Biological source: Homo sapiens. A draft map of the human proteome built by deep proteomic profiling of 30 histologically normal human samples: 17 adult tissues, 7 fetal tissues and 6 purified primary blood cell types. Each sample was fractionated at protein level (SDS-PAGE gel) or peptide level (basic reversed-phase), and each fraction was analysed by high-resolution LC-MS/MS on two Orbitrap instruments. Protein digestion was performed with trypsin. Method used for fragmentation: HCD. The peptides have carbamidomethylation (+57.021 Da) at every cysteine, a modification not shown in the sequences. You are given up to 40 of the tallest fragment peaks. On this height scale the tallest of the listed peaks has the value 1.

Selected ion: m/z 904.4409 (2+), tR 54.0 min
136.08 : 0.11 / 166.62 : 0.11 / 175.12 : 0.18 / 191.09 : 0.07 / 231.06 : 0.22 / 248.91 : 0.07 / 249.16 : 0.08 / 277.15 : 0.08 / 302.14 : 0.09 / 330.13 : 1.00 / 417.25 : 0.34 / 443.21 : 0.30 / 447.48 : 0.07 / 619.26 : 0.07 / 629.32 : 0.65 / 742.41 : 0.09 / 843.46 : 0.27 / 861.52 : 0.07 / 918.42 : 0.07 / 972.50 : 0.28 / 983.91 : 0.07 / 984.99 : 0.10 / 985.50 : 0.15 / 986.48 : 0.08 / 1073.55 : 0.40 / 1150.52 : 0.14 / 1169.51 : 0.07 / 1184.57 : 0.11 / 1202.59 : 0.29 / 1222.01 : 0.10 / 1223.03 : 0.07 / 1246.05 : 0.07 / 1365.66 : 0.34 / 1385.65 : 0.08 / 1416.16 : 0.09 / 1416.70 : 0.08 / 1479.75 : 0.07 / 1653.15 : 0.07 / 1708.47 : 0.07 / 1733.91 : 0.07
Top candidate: DDVLYETETLPN[+0.9840]LER - 99%
Precursor error: +8.2 ppm
Intensity explained: 72%
Bonds covered: 11 of 14
Protein: Myomesin-2 (MYOM2, P54296)
Location: 1166-1180
Protein's organism: Homo sapiens
Assignments:
136.08,imm Y
175.12,y1
231.06,b2
249.16,int LY-CO
277.15,int LY
302.14,a3
330.13,b3
417.25,y3
443.21,b4
629.32,y5
742.41,y6
843.46,y7
972.50,y8
1073.55,y9
1184.57,y10-H2O
1202.59,y10
1365.66,y11